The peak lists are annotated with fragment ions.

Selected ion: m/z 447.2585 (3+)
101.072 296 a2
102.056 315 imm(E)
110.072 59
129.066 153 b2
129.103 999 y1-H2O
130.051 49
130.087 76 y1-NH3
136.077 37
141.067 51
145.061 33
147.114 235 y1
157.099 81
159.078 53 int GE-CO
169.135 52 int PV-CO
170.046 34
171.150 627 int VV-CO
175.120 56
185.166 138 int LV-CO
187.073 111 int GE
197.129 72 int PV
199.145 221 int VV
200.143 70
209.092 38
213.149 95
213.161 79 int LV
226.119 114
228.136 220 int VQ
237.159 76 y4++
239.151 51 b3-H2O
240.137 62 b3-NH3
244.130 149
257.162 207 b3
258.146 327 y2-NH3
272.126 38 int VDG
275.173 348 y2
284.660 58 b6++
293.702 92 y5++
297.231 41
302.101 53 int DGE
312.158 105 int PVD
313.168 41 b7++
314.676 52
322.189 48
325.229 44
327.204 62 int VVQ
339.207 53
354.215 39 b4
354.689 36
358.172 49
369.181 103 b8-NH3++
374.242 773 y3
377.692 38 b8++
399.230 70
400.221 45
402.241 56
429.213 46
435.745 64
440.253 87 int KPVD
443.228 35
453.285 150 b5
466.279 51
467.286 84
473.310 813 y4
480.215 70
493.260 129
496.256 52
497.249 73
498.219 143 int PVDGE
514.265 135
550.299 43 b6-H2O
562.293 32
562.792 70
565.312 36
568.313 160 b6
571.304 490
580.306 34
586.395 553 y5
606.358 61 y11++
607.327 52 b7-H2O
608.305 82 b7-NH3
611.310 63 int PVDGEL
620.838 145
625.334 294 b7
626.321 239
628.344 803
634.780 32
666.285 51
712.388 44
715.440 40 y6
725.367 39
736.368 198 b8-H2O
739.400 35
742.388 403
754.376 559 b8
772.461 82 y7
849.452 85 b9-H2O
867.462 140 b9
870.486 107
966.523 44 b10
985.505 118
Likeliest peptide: GAKPVDGELVVQK (99%)
PTMs: none; Calculated mass: 1338.7507 Da; Precursor error: +2.2 ppm; Bond coverage: 11 of 12; Stretches of unproven order: G1-A2

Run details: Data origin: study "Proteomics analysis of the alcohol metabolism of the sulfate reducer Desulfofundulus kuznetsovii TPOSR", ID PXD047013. The sample was taken from Desulfofundulus sp. TPOSR. Conditions of this sample: strain: TPOSR (DSM 110707); genome: GCF_011393055.1; material: cells; time: mid-exponential phase. Digested with trypsin. Mass spectrometer: Orbitrap Exploris 480. Fragmentation method: HCD.